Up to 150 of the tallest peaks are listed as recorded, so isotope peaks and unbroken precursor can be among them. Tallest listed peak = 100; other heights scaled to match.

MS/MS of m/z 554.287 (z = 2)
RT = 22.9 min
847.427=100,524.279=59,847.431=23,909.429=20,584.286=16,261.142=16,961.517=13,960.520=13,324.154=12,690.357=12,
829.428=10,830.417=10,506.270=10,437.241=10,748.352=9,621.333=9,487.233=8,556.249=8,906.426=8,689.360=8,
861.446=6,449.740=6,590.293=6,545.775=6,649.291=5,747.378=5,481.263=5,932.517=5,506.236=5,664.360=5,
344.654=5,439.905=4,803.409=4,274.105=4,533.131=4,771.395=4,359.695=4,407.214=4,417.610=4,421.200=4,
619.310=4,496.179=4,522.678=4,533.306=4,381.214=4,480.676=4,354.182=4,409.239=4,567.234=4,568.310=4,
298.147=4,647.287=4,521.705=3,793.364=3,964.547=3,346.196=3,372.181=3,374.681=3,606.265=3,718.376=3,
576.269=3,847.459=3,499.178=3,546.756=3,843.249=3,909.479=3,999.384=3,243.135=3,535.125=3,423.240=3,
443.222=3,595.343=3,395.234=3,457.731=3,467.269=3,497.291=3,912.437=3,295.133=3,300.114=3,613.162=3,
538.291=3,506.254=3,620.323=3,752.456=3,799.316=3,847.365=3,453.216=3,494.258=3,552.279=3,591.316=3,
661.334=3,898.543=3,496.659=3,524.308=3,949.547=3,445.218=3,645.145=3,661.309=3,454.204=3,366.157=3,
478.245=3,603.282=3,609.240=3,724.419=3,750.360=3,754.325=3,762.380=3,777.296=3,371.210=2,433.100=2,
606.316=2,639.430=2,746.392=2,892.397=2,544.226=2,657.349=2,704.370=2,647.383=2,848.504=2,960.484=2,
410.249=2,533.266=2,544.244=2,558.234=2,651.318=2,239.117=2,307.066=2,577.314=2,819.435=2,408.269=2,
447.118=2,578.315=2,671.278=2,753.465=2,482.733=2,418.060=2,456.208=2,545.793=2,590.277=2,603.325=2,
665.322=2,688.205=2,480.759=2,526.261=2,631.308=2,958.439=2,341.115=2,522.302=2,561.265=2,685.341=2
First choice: VVSHTPPELE
Assignment confidence: confident
Competing matches: n/a
Modified residues: none
Molecular formula: C49H78N12O17
Monoisotopic mass: 1106.5608 Da
Explained intensity: 32%
Cleavages seen: 7 of 9
Fragment assignments:
b5	524.279
b8	847.431
y8	909.429
y5	584.286
y2	261.142
b9 M+1	961.517
b9	960.520
internal PPE	324.154
b8-H2O	829.428
b5-H2O	506.270
b6	621.333
y4	487.233
precursor-NH3++	545.775
a9	932.517
b7++	359.695
y3-H2O	372.181
b7	718.376
y2-H2O	243.135
b4	423.240
a4	395.234
a8	819.435
b6-H2O	603.325
b9++	480.759
y6	685.341

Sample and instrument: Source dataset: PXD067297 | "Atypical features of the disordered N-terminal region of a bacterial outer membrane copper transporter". The sample is from Caulobacter vibrioides NA1000. Conditions of this sample: strain: NA1000; medium: PYE. The proteins underwent trypsin digestion. Acquisition was done on timsTOF Pro.